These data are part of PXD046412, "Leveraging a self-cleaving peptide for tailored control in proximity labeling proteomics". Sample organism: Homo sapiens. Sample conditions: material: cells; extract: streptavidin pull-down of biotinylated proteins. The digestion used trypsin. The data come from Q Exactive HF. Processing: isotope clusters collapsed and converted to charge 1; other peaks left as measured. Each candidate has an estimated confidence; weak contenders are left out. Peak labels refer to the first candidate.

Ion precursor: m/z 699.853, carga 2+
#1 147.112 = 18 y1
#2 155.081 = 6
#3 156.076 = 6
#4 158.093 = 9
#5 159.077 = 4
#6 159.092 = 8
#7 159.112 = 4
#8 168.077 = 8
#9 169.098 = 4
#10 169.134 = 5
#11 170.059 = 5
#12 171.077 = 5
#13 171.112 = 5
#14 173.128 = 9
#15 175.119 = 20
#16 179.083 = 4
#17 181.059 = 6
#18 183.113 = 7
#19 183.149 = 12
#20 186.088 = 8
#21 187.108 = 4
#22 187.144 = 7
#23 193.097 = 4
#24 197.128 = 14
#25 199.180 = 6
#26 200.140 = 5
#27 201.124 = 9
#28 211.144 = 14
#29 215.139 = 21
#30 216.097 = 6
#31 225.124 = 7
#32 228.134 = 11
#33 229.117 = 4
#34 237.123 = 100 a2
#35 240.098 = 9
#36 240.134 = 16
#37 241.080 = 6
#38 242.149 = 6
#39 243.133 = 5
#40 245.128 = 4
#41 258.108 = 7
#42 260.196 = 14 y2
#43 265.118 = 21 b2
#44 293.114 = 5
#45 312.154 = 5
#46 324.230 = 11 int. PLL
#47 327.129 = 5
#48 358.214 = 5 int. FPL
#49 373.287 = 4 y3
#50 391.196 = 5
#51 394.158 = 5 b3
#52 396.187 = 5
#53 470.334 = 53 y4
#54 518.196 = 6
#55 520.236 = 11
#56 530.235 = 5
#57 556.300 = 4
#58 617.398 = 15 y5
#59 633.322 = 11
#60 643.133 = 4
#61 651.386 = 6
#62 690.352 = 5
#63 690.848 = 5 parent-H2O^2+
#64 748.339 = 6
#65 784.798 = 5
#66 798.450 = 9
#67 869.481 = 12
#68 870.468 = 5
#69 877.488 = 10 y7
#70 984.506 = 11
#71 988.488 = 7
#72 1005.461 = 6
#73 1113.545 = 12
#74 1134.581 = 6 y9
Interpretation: TYEQMEFPLLK (99%)
Mods: none | Elemental formula: C65H99N13O19S | Monoisotopic mass: 1397.6901 Da | Explained intensity: 38% | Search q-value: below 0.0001 | From protein: Activity-dependent neuroprotector homeobox protein (ADNP, Q9H2P0) | Protein positions: 718-728 | Species: Homo sapiens | Precursor neutral mass: 1397.691 Da | Stretches of unproven order: T1-Y2, M5-E6